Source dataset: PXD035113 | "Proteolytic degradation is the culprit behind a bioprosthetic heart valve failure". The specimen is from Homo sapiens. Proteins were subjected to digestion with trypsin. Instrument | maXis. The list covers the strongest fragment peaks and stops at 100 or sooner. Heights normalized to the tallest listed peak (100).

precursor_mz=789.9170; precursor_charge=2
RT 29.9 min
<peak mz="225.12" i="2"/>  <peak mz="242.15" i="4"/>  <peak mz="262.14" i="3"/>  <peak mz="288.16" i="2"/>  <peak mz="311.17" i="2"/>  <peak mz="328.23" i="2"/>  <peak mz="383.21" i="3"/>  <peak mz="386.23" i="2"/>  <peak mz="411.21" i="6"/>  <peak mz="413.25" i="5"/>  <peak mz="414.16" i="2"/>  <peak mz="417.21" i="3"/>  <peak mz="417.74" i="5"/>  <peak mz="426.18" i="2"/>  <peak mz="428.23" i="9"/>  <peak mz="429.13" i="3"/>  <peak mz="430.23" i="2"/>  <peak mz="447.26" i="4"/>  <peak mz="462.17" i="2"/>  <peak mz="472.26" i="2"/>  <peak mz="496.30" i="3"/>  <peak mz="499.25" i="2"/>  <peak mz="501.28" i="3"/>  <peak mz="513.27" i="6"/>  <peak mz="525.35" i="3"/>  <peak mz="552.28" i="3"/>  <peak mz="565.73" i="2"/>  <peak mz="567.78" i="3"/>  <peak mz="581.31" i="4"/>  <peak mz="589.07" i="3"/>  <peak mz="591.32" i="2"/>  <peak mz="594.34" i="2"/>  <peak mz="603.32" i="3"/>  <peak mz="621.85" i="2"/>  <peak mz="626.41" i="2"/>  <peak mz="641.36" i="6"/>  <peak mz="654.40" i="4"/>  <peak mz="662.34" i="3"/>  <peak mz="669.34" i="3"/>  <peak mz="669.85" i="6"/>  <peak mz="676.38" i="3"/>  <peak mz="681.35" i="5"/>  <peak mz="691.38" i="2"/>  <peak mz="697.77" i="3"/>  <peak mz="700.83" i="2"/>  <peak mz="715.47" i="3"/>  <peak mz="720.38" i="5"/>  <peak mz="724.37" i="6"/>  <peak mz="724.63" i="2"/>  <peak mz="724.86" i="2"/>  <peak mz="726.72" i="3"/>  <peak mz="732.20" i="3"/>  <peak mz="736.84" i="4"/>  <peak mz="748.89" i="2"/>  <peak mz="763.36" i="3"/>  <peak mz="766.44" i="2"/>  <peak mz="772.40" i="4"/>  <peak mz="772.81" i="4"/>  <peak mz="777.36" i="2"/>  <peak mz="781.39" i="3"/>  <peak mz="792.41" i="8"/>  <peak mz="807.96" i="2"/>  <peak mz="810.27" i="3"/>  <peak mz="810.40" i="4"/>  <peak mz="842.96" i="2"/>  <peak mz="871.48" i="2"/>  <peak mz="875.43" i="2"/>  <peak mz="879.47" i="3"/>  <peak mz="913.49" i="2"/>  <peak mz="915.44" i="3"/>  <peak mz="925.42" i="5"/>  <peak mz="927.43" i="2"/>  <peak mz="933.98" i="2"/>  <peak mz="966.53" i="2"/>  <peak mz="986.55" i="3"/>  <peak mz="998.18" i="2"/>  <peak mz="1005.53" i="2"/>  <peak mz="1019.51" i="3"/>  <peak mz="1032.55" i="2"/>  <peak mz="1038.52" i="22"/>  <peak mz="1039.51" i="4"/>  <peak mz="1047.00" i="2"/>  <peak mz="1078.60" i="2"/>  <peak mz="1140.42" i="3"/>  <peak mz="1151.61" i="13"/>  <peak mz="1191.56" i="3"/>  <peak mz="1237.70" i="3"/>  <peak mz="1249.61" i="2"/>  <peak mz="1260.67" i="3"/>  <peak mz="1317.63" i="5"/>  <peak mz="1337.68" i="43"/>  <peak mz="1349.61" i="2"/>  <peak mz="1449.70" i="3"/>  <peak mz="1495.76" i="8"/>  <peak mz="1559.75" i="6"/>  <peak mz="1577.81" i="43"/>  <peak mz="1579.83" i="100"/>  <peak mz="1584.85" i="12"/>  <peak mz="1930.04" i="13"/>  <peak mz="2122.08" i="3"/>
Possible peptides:
1) LQWLLDESFKGDK - probable
PTMs: none | Formula: C73H111N17O22 | Protein's organism: Homo sapiens | Measured neutral mass: 1577.819 Da
Marked peaks: 225.12 -> b2-NH3; 242.15 -> b2; 262.14 -> y2; 411.21 -> b3-NH3; 428.23 -> b3; 430.23 -> y4-NH3; 447.26 -> y4; 567.78 -> y10-NH3^2; 594.34 -> y5; 626.41 -> a5; 654.40 -> b5; 669.34 -> y11^2; 681.35 -> y6; 724.37 -> y12-H2O^2; 724.86 -> y12-NH3^2; 781.39 -> precursor-NH3^2; 792.41 -> y7-H2O; 810.40 -> y7; 925.42 -> y8; 1038.52 -> y9; 1151.61 -> y10; 1260.67 -> b10; 1337.68 -> y11